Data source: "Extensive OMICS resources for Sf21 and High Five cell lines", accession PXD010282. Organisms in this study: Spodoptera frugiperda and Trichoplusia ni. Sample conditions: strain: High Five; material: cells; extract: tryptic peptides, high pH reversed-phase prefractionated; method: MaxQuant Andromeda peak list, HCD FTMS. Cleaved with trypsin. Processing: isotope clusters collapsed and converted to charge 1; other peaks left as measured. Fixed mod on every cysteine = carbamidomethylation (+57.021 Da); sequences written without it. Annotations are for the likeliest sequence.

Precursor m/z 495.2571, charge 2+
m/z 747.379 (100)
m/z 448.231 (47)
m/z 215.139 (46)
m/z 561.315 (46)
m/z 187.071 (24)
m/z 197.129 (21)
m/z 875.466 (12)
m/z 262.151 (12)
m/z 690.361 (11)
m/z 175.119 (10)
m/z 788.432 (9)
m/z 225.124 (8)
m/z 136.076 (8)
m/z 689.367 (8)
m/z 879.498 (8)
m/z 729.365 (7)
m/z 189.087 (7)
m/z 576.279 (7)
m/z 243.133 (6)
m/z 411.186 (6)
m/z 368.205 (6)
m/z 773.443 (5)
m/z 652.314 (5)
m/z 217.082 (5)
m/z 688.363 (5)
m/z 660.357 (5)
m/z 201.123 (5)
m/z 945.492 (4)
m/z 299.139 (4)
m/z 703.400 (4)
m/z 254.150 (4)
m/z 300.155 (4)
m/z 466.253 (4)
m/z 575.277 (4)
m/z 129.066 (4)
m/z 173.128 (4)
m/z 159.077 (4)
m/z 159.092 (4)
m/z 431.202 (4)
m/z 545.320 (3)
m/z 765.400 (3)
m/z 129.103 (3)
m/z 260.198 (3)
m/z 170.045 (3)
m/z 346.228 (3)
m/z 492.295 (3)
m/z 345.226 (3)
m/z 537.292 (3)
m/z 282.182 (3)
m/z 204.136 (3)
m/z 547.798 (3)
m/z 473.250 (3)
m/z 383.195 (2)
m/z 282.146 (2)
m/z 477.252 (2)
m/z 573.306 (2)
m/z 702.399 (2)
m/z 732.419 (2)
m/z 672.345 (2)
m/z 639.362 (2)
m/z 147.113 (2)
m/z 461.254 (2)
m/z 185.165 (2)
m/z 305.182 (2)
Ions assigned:
175.119,y1
262.151,y2
448.231,y3
561.315,y4
690.361,y5
747.379,y6
243.133,b2
300.155,b3
431.202,y3-NH3
672.345,y5-H2O
729.365,y6-H2O
225.124,b2-H2O
282.146,b3-H2O
411.186,b4-H2O
215.139,a2
159.077,GE-CO internal
187.071,GE internal
159.092,immonium W
Candidate sequences:
1. EIGEIWSR: 99%
Modified residues: none; Error: +1.9 ppm